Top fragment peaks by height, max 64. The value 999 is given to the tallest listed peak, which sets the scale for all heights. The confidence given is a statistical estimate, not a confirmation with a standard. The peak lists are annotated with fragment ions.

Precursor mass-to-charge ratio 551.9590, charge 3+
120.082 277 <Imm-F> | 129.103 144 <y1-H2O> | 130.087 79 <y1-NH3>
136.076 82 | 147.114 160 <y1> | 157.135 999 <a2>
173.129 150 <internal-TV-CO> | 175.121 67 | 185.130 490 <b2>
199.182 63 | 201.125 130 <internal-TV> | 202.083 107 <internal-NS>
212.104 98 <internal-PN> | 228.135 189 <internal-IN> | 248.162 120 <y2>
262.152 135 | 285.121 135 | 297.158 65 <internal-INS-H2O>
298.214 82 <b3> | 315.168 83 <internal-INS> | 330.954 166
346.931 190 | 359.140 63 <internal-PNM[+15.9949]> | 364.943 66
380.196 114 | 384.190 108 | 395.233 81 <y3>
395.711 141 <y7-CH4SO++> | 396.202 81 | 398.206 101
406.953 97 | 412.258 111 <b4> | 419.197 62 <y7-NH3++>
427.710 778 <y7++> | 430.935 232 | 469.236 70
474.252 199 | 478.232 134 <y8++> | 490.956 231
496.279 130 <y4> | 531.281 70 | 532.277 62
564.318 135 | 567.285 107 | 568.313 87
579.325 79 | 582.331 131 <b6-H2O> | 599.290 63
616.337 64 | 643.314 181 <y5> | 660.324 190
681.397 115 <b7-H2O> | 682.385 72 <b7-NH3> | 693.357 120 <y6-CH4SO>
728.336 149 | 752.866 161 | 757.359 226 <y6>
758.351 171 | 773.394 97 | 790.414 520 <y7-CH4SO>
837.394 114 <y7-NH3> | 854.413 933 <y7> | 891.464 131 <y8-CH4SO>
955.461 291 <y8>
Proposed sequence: AIINSTVTPNM[+15.9949]TFTK (99%)
Formula: C72H120N18O24S
Calculated monoisotopic mass: 1652.8444 Da
Precursor error: +6.5 ppm
Explained intensity: 68%
From protein: Homer protein homolog 3 (HOMER3, Q9NSC5)
Location: 58-72
Protein's organism: Homo sapiens
Order not shown by the fragments: A1-I2, S5-V7

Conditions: Species: Homo sapiens. Protease: trypsin. Precursor fragmentation: HCD.